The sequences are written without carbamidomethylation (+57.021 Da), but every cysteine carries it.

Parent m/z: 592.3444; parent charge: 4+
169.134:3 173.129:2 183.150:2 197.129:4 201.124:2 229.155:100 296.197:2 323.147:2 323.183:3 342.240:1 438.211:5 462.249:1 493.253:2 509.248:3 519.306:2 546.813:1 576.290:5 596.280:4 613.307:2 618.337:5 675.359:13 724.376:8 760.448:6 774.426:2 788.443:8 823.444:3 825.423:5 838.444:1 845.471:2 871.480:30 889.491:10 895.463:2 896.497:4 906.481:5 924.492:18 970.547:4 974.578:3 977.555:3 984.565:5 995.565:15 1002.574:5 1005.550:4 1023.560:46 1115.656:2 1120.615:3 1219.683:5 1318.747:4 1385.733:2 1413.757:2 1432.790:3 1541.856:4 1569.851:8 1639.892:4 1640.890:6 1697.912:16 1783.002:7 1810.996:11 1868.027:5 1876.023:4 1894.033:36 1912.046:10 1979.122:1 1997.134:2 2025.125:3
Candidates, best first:
1. KGHDASKTVVPVVGGHAGITIIPL (0.99)
Mods: none
Formula: C107H180N30O30
Calculated mass: 2365.3482 Da
Precursor mass error: +0.1 ppm
Explained intensity: 72%
Protein match: Malate dehydrogenase, mitochondrial (mdh-2, O02640)
Position in protein: 189-212
Residues whose order the peaks leave open: K1-H3, P23-L24
Assigned peaks: 169.134 -> internal-VP-CO, 173.129 -> internal-TV-CO, 197.129 -> internal-VP, 201.124 -> internal-TV, 229.155 -> y2, 296.197 -> internal-VVP, 323.147 -> internal-GGHA, 323.183 -> b3, 342.240 -> y3, 438.211 -> b4, 509.248 -> b5, 596.280 -> b6, 724.376 -> b7, 825.423 -> b8, 896.497 -> a9, 906.481 -> b9-H2O, 924.492 -> b9, 995.565 -> a10, 1005.550 -> b10-H2O, 1023.560 -> b10, 1120.615 -> b11, 1219.683 -> b12, 1318.747 -> b13, 1432.790 -> b15, 1541.856 -> a16, 1569.851 -> b16, 1640.890 -> b17, 1697.912 -> b18, 1783.002 -> a19, 1810.996 -> b19, 1894.033 -> b20-H2O, 1912.046 -> b20, 1997.134 -> a21, 2025.125 -> b21

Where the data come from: The sample analysed here came from Caenorhabditis elegans. The sample: strain: syp-4::ha(ie29); gfp::cosa-1(meIs8); genotype: HA-tagged SYP-4, GFP-tagged COSA-1; material: meiotic nuclei from germline; time: young adult (48 hours after L1); medium: peptone-enriched nematode growth medium with E. coli OP50; treatment: bait: anti-HA antibody (SYP-4::HA); extract: anti-HA immunoprecipitation, in-gel digestion. The digestion used chymotrypsin.